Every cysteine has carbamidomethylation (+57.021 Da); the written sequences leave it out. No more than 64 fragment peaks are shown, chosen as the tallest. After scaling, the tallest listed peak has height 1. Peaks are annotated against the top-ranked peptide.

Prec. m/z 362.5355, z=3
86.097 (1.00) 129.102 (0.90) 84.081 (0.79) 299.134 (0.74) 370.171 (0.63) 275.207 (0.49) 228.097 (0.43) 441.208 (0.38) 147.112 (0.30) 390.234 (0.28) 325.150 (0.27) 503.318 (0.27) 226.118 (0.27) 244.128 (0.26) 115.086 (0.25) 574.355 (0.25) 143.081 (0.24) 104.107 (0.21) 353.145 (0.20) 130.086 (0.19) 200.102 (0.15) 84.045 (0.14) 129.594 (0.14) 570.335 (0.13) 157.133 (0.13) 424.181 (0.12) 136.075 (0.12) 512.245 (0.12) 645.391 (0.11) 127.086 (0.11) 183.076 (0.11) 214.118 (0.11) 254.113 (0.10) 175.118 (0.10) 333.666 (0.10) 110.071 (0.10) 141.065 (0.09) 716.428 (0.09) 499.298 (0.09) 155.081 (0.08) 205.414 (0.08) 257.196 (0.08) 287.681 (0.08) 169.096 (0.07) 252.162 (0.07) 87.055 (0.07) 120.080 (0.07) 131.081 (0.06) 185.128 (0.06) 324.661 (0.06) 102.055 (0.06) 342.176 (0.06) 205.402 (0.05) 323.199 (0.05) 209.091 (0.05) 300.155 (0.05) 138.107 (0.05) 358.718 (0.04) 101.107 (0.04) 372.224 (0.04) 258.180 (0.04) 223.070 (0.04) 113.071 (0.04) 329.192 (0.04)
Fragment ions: immonium L/I = 86.097, y(1)-H2O = 129.102, immonium K-NH3 = 84.081, b(3) = 299.134, b(4) = 370.171, y(2) = 275.207, b(2) = 228.097, b(5) = 441.208, y(1) = 147.112, y(3) = 390.234, y(4) = 503.318, internal DK = 244.128, internal AA-CO = 115.086, y(5) = 574.355, internal AA = 143.081, b(4)-NH3 = 353.145, y(1)-NH3 = 130.086, a(2) = 200.102, y(2)-NH3^2+ = 129.594, internal AL-CO = 157.133, b(5)-NH3 = 424.181, b(6) = 512.245, y(6) = 645.391, internal AAA = 214.118, y(7) = 716.428, y(2)-H2O = 257.196, y(5)^2+ = 287.681, y(4)^2+ = 252.162, immonium N = 87.055, internal AL = 185.128, a(4) = 342.176, y(6)^2+ = 323.199, internal ALD = 300.155, y(2)^2+ = 138.107, y(7)^2+ = 358.718, immonium K = 101.107, y(3)-H2O = 372.224, y(2)-NH3 = 258.180
Possible sequences:
#1 [+26.0157]-SNAAAAALDKK	very likely, 90%
Modifications: an acetaldehyde adduct on the N-terminus
Monoisotopic mass: 1084.5877 Da
Precursor mass error: -2.8 ppm
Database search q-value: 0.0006
Precursor neutral mass: 1084.585 Da
Order not shown by the fragments: S1-N2

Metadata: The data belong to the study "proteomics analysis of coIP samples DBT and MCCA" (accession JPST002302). The specimen is from Mus musculus. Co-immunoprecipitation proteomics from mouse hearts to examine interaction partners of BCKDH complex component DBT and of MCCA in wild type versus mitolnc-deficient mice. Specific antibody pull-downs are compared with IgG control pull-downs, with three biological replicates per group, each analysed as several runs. Recorded for this sample: genotype: wild type; treatment: anti-MCCA antibody pull-down. Proteins were digested with trypsin. Mass spectrometer Q Exactive, fragmentation HCD.